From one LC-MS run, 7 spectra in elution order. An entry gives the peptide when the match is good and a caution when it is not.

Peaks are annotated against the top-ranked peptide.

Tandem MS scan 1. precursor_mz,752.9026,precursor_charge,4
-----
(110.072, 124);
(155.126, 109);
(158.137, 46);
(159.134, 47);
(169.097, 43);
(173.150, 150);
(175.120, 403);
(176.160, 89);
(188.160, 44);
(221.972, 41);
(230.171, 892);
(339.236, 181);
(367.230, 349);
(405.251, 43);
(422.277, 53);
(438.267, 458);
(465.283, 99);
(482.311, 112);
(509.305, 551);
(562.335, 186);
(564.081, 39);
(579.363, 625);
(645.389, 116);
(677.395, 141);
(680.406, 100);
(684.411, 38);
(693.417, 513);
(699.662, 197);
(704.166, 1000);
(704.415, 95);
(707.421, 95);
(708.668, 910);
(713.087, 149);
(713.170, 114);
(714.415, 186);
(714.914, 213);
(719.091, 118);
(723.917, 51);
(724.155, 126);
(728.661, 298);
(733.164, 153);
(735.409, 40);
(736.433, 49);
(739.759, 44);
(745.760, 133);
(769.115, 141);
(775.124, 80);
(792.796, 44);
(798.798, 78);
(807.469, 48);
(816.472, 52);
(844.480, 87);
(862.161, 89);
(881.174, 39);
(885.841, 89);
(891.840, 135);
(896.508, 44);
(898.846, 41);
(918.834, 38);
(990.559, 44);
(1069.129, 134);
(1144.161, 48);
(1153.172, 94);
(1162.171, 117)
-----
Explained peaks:
* 175.120 = y1 +R
* 482.311 = y4 +PPI
* 579.363 = y5 +P
* 707.421 = y6 +Q
* 844.480 = y7 +H
* 693.417 = y10++ +PSK(+229.16)
* 367.230 = b1 +(+229.16)-H
* 438.267 = b2 +A
* 509.305 = b3 +A
* 677.395 = b5 +PA
* 645.389 = b9++
* 465.283 = y4-NH3
* 562.335 = y5-NH3
* 684.411 = y10-H2O++
* 339.236 = a1
* 405.251 = internal PPPI
* 807.469 = internal PSK(+229.16)HQ
* 110.072 = immonium H
* 230.171 = whole tag
Top candidate: (+229.16)-HAAPAPSAK(+229.16)S(+79.97)S(+79.97)PSK(+229.16)HQPPPIR (50%) or (+229.16)-HAAPAPSAK(+229.16)SS(+79.97)PS(+79.97)K(+229.16)HQPPPIR (20%) or (+229.16)-HAAPAPS(+79.97)AK(+229.16)SS(+79.97)PSK(+229.16)HQPPPIR (15%) or (+229.16)-HAAPAPSAK(+229.16)S(+79.97)SPS(+79.97)K(+229.16)HQPPPIR (5%)

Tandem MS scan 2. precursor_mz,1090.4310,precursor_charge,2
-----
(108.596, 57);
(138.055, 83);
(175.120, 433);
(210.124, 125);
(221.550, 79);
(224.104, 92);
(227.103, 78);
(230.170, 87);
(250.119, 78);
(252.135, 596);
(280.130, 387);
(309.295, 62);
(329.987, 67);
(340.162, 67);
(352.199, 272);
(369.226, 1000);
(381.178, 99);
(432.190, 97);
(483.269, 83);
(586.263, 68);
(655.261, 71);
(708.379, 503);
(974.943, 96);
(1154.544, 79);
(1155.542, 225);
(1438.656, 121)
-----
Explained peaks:
* 175.120 = y1 +R
* 369.226 = y3 +PP
* 483.269 = y4 +N
* 708.379 = y6 +PQ
* 1154.544 = y11
* 352.199 = y3-NH3
* 280.130 = b3-H3PO4
* 381.178 = b4-H3PO4
* 227.103 = internal PE
* 252.135 = internal PGP
* 340.162 = internal PQN
Top candidate: (+42.01)-AS(+79.97)PTS(+79.97)PGPEGGAC(+57.02)TPQNPPR (60%) or (+42.01)-AS(+79.97)PTSPGPEGGAC(+57.02)T(+79.97)PQNPPR (10%) or (+42.01)-ASPT(+79.97)S(+79.97)PGPEGGAC(+57.02)TPQNPPR (10%) or (+42.01)-ASPTS(+79.97)PGPEGGAC(+57.02)T(+79.97)PQNPPR (5%)

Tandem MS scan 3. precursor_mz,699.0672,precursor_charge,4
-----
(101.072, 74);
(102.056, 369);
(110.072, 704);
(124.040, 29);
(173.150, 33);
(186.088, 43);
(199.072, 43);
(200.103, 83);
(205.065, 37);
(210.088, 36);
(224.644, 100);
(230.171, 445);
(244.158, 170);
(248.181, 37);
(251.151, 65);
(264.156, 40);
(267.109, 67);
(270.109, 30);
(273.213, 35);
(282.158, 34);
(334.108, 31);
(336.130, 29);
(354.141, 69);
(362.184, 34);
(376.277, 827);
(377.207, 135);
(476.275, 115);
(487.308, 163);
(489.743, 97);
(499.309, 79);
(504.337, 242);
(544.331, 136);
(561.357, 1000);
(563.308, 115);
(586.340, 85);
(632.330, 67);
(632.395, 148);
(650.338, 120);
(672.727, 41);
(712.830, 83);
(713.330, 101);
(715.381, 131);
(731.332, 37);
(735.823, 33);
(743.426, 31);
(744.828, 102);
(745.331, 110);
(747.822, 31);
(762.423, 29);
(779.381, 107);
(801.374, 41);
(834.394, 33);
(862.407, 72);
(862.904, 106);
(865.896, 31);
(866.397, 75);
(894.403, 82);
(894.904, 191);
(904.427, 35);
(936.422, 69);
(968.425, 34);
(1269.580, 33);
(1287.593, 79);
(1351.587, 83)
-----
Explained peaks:
* 376.277 = y1 +K(+229.16)
* 504.337 = y2 +Q
* 561.357 = y3 +G
* 632.395 = y4 +A
* 377.207 = b1 +(+229.16)-M(+15.99)
* 476.275 = b2 +V
* 563.308 = b3 +S
* 650.338 = b4 +S
* 779.381 = b5 +E
* 487.308 = y2-NH3
* 244.158 = y2-NH3++
* 544.331 = y3-NH3
* 743.426 = y5-H2O
* 499.309 = b3-CH4SO
* 586.340 = b4-CH4SO
* 632.330 = b4-H2O
* 715.381 = b5-CH4SO
* 1351.587 = b11-H3PO4
* 744.828 = b12-H3PO4++
* 801.374 = b13-H3PO4++
* 865.896 = b14-H3PO4++
* 894.403 = b15-H3PO4++
* 186.088 = internal GQ
* 205.065 = internal GM(+15.99)
* 251.151 = internal HL
* 267.109 = internal EH
* 334.108 = internal EGM(+15.99)
* 336.130 = internal SEH-H2O
* 354.141 = internal SEH
* 101.072 = immonium Q
* 102.056 = immonium E
* 110.072 = immonium H
* 230.171 = whole tag
* 745.331 = b12-H3PO4++ isotope
Top candidate: (+229.16)-M(+15.99)VSSEGS(+79.97)TESEHLEGM(+15.99)EAGQK(+229.16) (45%) or (+229.16)-M(+15.99)VSSEGSTES(+79.97)EHLEGM(+15.99)EAGQK(+229.16) (30%) or (+229.16)-M(+15.99)VSSEGST(+79.97)ESEHLEGM(+15.99)EAGQK(+229.16) (25%)

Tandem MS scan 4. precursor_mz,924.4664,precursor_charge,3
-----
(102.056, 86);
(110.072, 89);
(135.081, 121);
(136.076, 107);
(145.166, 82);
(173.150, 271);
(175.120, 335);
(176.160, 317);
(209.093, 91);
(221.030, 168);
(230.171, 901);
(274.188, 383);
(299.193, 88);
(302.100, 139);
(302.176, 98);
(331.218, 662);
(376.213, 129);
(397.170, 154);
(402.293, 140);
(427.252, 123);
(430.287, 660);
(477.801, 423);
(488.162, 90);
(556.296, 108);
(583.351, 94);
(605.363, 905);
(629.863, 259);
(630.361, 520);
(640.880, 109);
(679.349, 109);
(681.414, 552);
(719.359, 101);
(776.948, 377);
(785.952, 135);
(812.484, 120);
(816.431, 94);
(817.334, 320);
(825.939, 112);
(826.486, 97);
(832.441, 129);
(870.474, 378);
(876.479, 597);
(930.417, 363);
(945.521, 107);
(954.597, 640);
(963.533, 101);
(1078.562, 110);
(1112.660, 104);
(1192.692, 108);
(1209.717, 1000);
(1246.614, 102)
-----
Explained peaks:
* 175.120 = y1 +R
* 274.188 = y2 +V
* 954.597 = y6
* 477.801 = y6++
* 1112.660 = y8 +GT
* 1209.717 = y9 +P
* 605.363 = y9++
* 640.880 = y10++ +A
* 397.170 = b1 +(+229.16)-S(+79.97)
* 817.334 = b4 +QEY
* 930.417 = b5 +L
* 1192.692 = y9-NH3
* 427.252 = b2-H3PO4
* 556.296 = b3-H3PO4
* 719.359 = b4-H3PO4
* 832.441 = b5-H3PO4
* 945.521 = b6-H3PO4
* 1246.614 = b9-H3PO4
* 302.100 = internal DEG
* 681.414 = internal PPK(+229.16)E
* 102.056 = immonium E
* 136.076 = immonium Y
* 230.171 = whole tag
Top candidate: (+229.16)-S(+79.97)QEYLLDEGM(+15.99)APGTPPK(+229.16)EVR (99%)
Calculated mass: 2770.3654 Da
Bond coverage: 9 of 19

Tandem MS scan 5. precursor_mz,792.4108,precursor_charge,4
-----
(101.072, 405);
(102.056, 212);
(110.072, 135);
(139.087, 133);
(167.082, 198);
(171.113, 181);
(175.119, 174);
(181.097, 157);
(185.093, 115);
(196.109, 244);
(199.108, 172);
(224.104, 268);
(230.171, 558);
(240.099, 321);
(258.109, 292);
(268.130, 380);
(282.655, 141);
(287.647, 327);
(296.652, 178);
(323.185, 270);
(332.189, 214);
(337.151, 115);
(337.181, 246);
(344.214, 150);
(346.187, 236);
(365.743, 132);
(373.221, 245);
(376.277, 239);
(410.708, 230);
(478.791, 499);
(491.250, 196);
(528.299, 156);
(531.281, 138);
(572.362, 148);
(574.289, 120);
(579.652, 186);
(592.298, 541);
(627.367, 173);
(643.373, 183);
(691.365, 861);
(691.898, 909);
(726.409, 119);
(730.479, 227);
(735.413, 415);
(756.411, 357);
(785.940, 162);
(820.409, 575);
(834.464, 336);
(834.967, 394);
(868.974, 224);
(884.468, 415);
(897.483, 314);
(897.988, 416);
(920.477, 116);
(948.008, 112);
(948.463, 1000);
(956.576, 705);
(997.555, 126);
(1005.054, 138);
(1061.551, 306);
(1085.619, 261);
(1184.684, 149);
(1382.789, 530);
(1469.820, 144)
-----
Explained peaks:
* 175.119 = y1 +R
* 373.221 = y3 +PT
* 730.479 = y4 +K(+229.16)
* 365.743 = y4++
* 956.576 = y6 +PE
* 478.791 = y6++
* 1085.619 = y7 +E
* 1184.684 = y8 +V
* 643.373 = y9++ +T
* 1382.789 = y10 +P
* 691.898 = y10++
* 1469.820 = y11 +S
* 735.413 = y11++
* 785.940 = y12++ +T
* 834.464 = y13++ +P
* 344.214 = b1 +(+229.16)-N
* 491.250 = b2 +M(+15.99)
* 592.298 = b3 +T
* 691.365 = b4 +V
* 820.409 = b5 +E
* 948.463 = b6 +Q
* 1061.551 = b7 +L
* 726.409 = y11-H2O++
* 868.974 = y14-H3PO4++
* 897.483 = y15-H3PO4++
* 948.008 = y16-H3PO4++
* 528.299 = b3-CH4SO
* 574.289 = b3-H2O
* 627.367 = b4-CH4SO
* 756.411 = b5-CH4SO
* 884.468 = b6-CH4SO
* 997.555 = b7-CH4SO
* 920.477 = a6
* 167.082 = internal SP-H2O
* 171.113 = internal PT-CO
* 181.097 = internal PT-H2O
* 185.093 = internal SP
* 199.108 = internal PT
* 240.099 = internal EQ-H2O
* 258.109 = internal EQ
* 101.072 = immonium Q
* 102.056 = immonium E
* 230.171 = whole tag
* 834.967 = y13++ isotope
* 897.988 = y15-H3PO4++ isotope
Top candidate: (+229.16)-NM(+15.99)TVEQLLTGS(+79.97)PTSPTVEPEK(+229.16)PTR (98%)
Calculated mass: 3165.6034 Da
Bond coverage: 18 of 23

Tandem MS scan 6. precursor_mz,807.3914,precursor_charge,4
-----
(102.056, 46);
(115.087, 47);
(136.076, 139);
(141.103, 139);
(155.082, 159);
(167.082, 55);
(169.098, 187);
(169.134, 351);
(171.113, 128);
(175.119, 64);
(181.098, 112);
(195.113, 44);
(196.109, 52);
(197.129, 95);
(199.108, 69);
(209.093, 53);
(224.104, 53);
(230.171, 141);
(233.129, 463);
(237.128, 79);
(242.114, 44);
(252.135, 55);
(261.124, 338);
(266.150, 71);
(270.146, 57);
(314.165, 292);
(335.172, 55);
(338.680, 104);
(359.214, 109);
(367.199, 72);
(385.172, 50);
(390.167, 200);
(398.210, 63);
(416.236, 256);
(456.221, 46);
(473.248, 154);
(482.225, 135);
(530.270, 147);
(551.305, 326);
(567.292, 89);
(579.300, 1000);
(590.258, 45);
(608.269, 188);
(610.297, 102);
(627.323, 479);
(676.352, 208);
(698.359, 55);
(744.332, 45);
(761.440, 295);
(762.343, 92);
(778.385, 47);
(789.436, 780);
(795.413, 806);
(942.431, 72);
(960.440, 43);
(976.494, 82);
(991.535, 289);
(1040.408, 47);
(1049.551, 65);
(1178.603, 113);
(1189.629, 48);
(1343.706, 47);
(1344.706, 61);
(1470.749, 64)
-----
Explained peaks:
* 175.119 = y1 +R
* 473.248 = y5
* 237.128 = y5++
* 530.270 = y6 +G
* 627.323 = y7 +P
* 314.165 = y7++
* 698.359 = y8 +A
* 795.413 = y9 +P
* 398.210 = y9++
* 991.535 = y11 +PV
* 1189.629 = y13 +PT
* 1343.706 = y15 +PG
* 359.214 = b1 +(+229.16)-E
* 416.236 = b2 +G
* 579.300 = b3 +Y
* 676.352 = b4 +P
* 789.436 = b5 +L
* 1049.551 = b7 +PY
* 1178.603 = b8 +E
* 456.221 = y5-NH3
* 610.297 = y7-NH3
* 778.385 = y9-NH3
* 551.305 = a3
* 761.440 = a5
* 141.103 = internal PA-CO
* 155.082 = internal PG
* 169.098 = internal PA
* 169.134 = internal PV-CO
* 171.113 = internal PT-CO
* 181.098 = internal PT-H2O
* 195.113 = internal PP
* 197.129 = internal PV
* 199.108 = internal PT
* 224.104 = internal PGS-H2O
* 233.129 = internal YP-CO
* 242.114 = internal PGS
* 252.135 = internal PGP
* 261.124 = internal YP
* 266.150 = internal PPA
* 270.146 = internal PAT
* 367.199 = internal PPAT
* 385.172 = internal PATD
* 390.167 = internal PYE
* 482.225 = internal PPATD
* 102.056 = immonium E
* 136.076 = immonium Y
* 230.171 = whole tag
* 1344.706 = y15 isotope
Top candidate: (+229.16)-EGYPLPYEPPATDGS(+79.97)PGPTPVPAPGPGSGR (80%) or (+229.16)-EGYPLPYEPPAT(+79.97)DGSPGPTPVPAPGPGSGR (15%)

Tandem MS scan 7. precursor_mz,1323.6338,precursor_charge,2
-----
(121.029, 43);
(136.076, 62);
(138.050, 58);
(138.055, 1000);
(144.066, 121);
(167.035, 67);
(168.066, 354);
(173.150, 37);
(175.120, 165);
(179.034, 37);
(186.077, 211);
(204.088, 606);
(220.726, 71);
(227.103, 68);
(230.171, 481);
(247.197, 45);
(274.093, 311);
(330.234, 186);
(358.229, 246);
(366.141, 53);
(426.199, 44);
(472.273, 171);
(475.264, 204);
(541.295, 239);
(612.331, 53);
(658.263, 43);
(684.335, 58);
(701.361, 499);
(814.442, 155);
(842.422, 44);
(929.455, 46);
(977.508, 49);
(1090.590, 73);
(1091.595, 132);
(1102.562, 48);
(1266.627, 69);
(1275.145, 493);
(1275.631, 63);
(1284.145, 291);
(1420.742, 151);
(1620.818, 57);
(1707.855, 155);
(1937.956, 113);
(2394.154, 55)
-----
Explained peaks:
* 175.120 = y1 +R
* 475.264 = y4 +AQT
* 701.361 = y6 +PE
* 814.442 = y7 +I
* 977.508 = y8 +Y
* 1090.590 = y9 +I
* 358.229 = b1 +(+229.16)-Q
* 472.273 = b2 +N
* 684.335 = y6-NH3
* 541.295 = b3-H3PO4
* 612.331 = b4-H3PO4
* 842.422 = b6-H3PO4
* 929.455 = b7-H3PO4
* 330.234 = a1
* 426.199 = internal PEAQ
* 136.076 = immonium Y
* 230.171 = whole tag
Top candidate: (+229.16)-QNS(+79.97)ATESAESIEIYIPEAQTR (90%) or (+229.16)-QNSAT(+79.97)ESAESIEIYIPEAQTR (5%)
Calculated mass: 2645.2425 Da
Bond coverage: 8 of 20

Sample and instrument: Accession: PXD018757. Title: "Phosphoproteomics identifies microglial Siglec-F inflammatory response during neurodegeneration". The biological source of the sample is Mus musculus. Conditions of this sample: method: TMT labelled, phosphopeptide enrichment, LC-MS/MS. Protease used: trypsin. Method used for fragmentation: HCD.